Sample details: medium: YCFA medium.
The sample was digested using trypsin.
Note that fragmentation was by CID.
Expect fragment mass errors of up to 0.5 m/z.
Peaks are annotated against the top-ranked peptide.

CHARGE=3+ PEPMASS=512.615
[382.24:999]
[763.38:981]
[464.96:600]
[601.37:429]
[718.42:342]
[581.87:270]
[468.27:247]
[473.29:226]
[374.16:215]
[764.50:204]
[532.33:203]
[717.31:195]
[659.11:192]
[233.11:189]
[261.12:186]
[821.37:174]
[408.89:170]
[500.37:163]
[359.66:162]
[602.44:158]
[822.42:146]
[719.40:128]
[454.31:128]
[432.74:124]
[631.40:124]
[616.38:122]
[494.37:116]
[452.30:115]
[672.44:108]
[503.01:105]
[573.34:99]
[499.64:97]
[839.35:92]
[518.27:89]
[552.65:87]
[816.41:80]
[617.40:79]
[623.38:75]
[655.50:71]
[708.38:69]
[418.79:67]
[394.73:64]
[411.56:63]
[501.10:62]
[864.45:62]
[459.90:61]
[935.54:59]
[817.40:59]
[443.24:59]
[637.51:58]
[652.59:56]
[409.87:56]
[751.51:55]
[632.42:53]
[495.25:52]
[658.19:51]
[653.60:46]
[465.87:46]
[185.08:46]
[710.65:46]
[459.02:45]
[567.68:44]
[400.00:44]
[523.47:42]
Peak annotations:
601.37 y5
581.87 b11^2
468.27 b9^2
473.29 y4
374.16 y3
532.33 b10^2
602.44 y5 M+1
432.74 b8^2
672.44 y6
864.45 b8
935.54 b9
637.51 b6
751.51 b7
Putative peptide: ISDHALNIAQVAQR (very strong)
Modifications: none; Elemental formula: C65H110N22O21; Backbone bonds with an ion: 6 of 13; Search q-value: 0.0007; From protein: Phosphate:Na+ symporter (SAMN02745229_03229, A0A1M6BVN1); Position in protein: 440-453; Taxon: Butyrivibrio fibrisolvens; Measured neutral mass: 1534.823 Da; Residues whose order the peaks leave open: I1-L6, A12-R14